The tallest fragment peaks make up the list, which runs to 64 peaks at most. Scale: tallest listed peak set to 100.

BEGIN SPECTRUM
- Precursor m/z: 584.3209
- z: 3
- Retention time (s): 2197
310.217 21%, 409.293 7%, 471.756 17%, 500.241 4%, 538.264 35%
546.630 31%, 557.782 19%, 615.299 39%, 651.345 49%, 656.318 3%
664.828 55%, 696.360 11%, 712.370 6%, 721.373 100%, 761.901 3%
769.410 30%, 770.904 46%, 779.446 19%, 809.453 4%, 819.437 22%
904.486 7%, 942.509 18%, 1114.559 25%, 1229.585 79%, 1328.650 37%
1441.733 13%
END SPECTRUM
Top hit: IPVLVDGDYKIFESR (confident)
PTMs: none; Molecular formula: C81H127N19O24; Matched intensity: 87%; Bonds covered: 10 of 14; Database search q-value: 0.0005; Neutral mass: 1749.941 Da; Order not shown by the fragments: G7-D8, F12-R15
Identified fragments:
310.217	b3
471.756	y7^2+
538.264	y4
557.782	y9^2+
615.299	y10^2+
651.345	y5
656.318	y11-NH3^2+
664.828	y11^2+
712.370	y12-H2O^2+
721.373	y12^2+
761.901	y13-H2O^2+
770.904	y13^2+
779.446	y6
809.453	b8
819.437	y14^2+
942.509	y7
1114.559	y9
1229.585	y10
1328.650	y11
1441.733	y12

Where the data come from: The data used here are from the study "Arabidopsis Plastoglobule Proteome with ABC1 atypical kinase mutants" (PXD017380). Material from Arabidopsis thaliana was analysed. Recorded for this sample: strain: Col-0; time: 2.5 weeks growth; medium: soil, 16 hour photoperiod. The digestion used trypsin. Spectrometer: Q Exactive.